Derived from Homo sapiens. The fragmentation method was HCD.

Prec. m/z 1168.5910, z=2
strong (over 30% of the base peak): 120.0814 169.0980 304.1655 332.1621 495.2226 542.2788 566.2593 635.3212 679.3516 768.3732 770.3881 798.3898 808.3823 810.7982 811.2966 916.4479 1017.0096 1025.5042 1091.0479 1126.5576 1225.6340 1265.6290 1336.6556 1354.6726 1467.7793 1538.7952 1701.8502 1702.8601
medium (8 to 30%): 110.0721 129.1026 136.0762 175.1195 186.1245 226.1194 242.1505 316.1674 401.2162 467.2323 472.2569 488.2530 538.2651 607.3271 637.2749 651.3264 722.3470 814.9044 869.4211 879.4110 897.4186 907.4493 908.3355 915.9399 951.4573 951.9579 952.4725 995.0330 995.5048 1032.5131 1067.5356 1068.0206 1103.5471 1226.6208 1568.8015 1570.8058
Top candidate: GVFPAYYAIEVTKEPEHMAAL
Confidence in the match: confident, 99%
Mods: none | Chemical formula: C109H162N24O31S | Mass error: +5.0 ppm | Taxon: Homo sapiens
Peak labels: 110.0721 immonium H, 120.0814 immonium F, 129.1026 a2, 136.0762 immonium Y, 169.0980 internal PA, 304.1655 b3, 316.1674 internal FPA, 332.1621 internal PAY, 401.2162 b4, 472.2569 b5, 495.2226 internal PAYY, 542.2788 y5, 566.2593 internal PAYYA, 607.3271 a6, 635.3212 b6, 637.2749 internal PEHMAA, 679.3516 internal PAYYAI, 768.3732 y7, 770.3881 a7, 798.3898 b7, 869.4211 b8, 879.4110 y8-18, 897.4186 y8, 1017.0096 y18^2, 1025.5042 y9, 1067.5356 b19^2, 1126.5576 y10, 1225.6340 y11, 1336.6556 y12-18, 1354.6726 y12, 1538.7952 y14, 1568.8015 b14, 1701.8502 y15, 1702.8601 y15 iso1